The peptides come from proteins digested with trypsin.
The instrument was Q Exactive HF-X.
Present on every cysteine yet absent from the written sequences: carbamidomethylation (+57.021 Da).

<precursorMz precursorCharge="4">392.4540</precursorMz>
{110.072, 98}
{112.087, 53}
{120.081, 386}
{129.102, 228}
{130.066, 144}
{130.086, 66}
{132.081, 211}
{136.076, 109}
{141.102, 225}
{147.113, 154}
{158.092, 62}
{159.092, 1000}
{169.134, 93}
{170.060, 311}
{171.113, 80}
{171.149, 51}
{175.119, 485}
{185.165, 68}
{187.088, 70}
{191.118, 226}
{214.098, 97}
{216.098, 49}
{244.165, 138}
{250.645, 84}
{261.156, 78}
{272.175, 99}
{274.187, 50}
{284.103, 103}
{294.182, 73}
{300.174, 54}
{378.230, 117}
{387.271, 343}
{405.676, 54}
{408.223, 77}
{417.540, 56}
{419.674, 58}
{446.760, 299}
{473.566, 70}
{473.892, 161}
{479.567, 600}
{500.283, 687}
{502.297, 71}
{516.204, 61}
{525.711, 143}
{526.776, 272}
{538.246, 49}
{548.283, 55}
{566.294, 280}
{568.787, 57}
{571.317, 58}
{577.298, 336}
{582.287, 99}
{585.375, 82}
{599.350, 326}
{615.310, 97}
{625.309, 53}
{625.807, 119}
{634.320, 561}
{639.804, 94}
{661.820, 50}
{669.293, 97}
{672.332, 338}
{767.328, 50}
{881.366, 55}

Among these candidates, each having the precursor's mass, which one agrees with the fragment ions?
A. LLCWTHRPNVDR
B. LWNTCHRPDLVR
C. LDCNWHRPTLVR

Answer: B
Matched b and y fragment ions: 1 for A, 11 for B and 4 for C.

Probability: 0.99
Annotated peaks: 110.072 -> immonium H, 112.087 -> immonium R-NH3, 158.092 -> y1-NH3, 159.092 -> immonium W, 175.119 -> y1, 216.098 -> internal NT, 272.175 -> a2, 274.187 -> y2, 300.174 -> b2, 378.230 -> y6++, 387.271 -> y3, 446.760 -> y7++, 502.297 -> y4, 526.776 -> y8++, 568.787 -> y9-NH3++, 577.298 -> y9++, 599.350 -> y5, 625.309 -> y10-H2O++, 625.807 -> y10-NH3++, 634.320 -> y10++